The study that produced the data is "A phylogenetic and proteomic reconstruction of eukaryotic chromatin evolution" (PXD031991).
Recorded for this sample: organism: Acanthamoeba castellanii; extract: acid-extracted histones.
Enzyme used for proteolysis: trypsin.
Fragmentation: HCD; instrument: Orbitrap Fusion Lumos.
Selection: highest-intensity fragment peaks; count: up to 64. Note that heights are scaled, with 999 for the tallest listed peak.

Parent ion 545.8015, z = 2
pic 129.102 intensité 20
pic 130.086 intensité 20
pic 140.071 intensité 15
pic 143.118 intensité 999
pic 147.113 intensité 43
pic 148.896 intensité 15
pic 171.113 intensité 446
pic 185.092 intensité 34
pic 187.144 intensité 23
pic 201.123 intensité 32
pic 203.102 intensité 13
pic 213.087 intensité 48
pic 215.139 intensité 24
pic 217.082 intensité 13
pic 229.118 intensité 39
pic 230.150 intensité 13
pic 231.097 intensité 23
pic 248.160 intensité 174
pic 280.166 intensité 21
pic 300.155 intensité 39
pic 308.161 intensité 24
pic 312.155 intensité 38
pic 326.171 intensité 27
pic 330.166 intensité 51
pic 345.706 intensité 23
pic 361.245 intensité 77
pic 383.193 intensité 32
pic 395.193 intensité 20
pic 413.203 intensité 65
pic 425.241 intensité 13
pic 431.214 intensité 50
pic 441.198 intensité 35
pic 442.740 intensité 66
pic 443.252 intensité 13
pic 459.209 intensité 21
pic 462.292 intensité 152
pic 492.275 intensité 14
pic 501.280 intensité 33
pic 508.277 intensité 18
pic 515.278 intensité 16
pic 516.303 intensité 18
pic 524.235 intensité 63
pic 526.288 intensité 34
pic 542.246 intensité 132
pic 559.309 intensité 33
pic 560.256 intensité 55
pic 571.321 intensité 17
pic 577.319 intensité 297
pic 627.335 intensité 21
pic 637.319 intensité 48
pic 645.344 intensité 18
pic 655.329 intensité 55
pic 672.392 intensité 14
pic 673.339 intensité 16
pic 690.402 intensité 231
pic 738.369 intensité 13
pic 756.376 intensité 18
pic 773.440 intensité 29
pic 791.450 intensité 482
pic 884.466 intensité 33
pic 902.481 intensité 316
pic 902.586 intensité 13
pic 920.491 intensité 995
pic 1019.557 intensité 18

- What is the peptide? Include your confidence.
  AVETLDTITK
Certainty: high

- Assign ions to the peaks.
  y(1)-H2O: 129.102
y(1)-NH3: 130.086
a(2): 143.118
y(1): 147.113
b(2): 171.113
int(TL-CO): 187.144
int(VE-CO): 201.123
int(ET-CO): 203.102
int(ET-H2O): 213.087
int(TL): 215.139
int(DT): 217.082
int(VE): 229.118
y(2)-H2O: 230.150
int(ET): 231.097
y(2): 248.160
b(3): 300.155
int(VET-H2O): 312.155
int(VET): 330.166
y(6)^2+: 345.706
y(3): 361.245
b(4)-H2O: 383.193
int(TLDT): 431.214
int(VETL): 443.252
int(ETLD): 459.209
y(4): 462.292
y(9)-H2O^2+: 501.280
y(5)-H2O: 559.309
y(5): 577.319
y(6)-H2O: 672.392
y(6): 690.402
y(7)-H2O: 773.440
y(7): 791.450
y(8)-H2O: 902.481
y(8): 920.491
y(9): 1019.557

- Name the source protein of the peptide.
  UPF0147 protein NVIE_006610 (NVIE_006610, A0A060HMR4, Nitrososphaera viennensis), residues 23 to 32.

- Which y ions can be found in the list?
  y1, y2, y3, y4, y5, y6, y7, y8 and y9.

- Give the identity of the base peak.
  The signal at m/z 143.118 is annotated a(2): the first 2 residues (AV), charge 1+, minus CO.

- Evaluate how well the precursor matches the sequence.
  From the calculated m/z, 545.8032, an error of -3.0 ppm follows.